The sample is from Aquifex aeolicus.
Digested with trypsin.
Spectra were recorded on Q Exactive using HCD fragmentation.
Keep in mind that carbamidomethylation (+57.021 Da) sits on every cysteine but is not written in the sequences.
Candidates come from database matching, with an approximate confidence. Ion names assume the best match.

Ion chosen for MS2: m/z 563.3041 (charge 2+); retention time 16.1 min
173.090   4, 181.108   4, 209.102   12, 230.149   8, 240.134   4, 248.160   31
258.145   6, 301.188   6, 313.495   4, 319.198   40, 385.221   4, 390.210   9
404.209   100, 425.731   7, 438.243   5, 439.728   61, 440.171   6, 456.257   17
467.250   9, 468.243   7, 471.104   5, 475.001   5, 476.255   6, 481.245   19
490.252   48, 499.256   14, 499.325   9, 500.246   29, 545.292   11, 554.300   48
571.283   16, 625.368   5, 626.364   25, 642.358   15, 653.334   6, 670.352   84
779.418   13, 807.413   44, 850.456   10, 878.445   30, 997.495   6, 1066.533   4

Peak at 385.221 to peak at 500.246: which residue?
The step is 115.025; aspartate (D) has residue mass 115.027 and matches it.

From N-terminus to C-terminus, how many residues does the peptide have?
Number of residues: 10.

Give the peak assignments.
248.160 y(2), 319.198 y(3), 456.257 y(4), 626.364 y(6), 385.221 b(3), 500.246 b(4), 571.283 b(5), 670.352 b(6), 807.413 b(7), 404.209 b(7) 2+, 878.445 b(8), 439.728 b(8) 2+, 490.252 b(9) 2+, 230.149 y(2)-H2O, 301.188 y(3)-H2O, 438.243 y(4)-H2O, 476.255 y(9)-H2O 2+, 653.334 b(6)-NH3, 481.245 b(9)-H2O 2+, 642.358 a(6), 779.418 a(7), 850.456 a(8), 554.300 prec-H2O 2+, 173.090 int(AT), 181.108 int(HA-CO), 209.102 int(HA)

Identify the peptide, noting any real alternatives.
RVEDAVHATK
Match confidence: 99%

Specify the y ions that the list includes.
y2, y3, y4 and y6.

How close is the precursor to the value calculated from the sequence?
The theoretical m/z is 563.3042, which gives an error of -0.2 ppm.